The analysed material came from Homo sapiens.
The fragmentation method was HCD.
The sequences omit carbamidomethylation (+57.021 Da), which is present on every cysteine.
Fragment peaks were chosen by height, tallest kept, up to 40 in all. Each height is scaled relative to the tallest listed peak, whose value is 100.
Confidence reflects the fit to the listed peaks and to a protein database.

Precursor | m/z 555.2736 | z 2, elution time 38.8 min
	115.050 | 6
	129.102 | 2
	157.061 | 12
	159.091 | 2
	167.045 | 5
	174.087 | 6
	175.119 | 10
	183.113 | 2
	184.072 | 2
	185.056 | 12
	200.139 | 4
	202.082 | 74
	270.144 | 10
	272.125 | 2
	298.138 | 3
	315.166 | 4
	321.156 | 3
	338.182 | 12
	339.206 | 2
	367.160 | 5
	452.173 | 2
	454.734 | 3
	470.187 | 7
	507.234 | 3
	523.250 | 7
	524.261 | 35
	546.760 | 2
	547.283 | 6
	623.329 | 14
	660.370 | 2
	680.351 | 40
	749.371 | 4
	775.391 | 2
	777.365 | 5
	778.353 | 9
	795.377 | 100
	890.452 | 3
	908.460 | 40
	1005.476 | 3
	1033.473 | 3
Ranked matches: {"SNLN(+0.98)GVWYR": "99%"}
Molecular formula: C50H72N14O15; Mass error: +2.2 ppm; Matched intensity: 83%
Ions assigned:
Imm-W: 159.091
a2: 174.087
y1: 175.119
b2-H2O: 184.072
b2-NH3: 185.056
b2: 202.082
int. N(+0.98)GV: 272.125
b3-NH3: 298.138
b3: 315.166
y2-NH3: 321.156
y2: 338.182
y7^2+: 454.734
b5-NH3: 470.187
y3-NH3: 507.234
y3: 524.261
parent-NH3^2+: 546.760
y4: 623.329
y5: 680.351
y6-NH3: 778.353
y6: 795.377
y7: 908.460
y8-NH3: 1005.476